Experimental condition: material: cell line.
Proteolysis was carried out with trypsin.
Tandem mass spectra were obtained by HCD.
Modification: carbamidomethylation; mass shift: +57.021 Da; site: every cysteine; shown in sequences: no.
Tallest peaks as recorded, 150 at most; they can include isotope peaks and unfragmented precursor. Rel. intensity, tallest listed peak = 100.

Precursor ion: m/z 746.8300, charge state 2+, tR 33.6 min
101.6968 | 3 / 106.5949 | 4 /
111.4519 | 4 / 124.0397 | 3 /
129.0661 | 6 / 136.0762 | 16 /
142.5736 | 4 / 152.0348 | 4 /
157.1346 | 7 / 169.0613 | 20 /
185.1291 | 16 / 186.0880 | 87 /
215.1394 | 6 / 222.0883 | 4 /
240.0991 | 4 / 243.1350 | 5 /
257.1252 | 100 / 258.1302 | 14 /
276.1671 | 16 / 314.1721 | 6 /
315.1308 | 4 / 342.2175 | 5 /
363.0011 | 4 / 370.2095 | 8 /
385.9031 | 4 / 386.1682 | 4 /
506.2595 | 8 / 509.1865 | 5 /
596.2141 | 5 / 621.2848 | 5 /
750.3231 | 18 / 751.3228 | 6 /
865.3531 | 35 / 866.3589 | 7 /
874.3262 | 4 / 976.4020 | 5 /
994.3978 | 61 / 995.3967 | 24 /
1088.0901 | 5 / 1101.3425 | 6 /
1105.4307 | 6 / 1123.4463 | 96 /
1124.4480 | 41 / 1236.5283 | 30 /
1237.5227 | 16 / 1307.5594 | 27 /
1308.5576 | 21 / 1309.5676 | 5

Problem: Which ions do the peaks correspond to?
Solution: 157.1346 = internal-AL-CO; 169.0613 = b2-NH3; 185.1291 = internal-AL; 186.0880 = b2; 215.1394 = internal-LE-CO; 240.0991 = b3-NH3; 243.1350 = internal-LE; 257.1252 = b3; 258.1302 = b3 M+1; 276.1671 = y2; 314.1721 = internal-ALE; 370.2095 = b4; 506.2595 = y4; 621.2848 = y5; 750.3231 = y6; 751.3228 = y6 M+1; 865.3531 = y7; 866.3589 = y7 M+1; 994.3978 = y8; 995.3967 = y8 M+1; 1105.4307 = y9-H2O; 1123.4463 = y9; 1124.4480 = y9 M+1; 1236.5283 = y10; 1237.5227 = y10 M+1; 1307.5594 = y11; 1308.5576 = y11 M+1; 1309.5676 = y11 M+2

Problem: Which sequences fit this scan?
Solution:
1. GQALEEDEDTETR (0.90)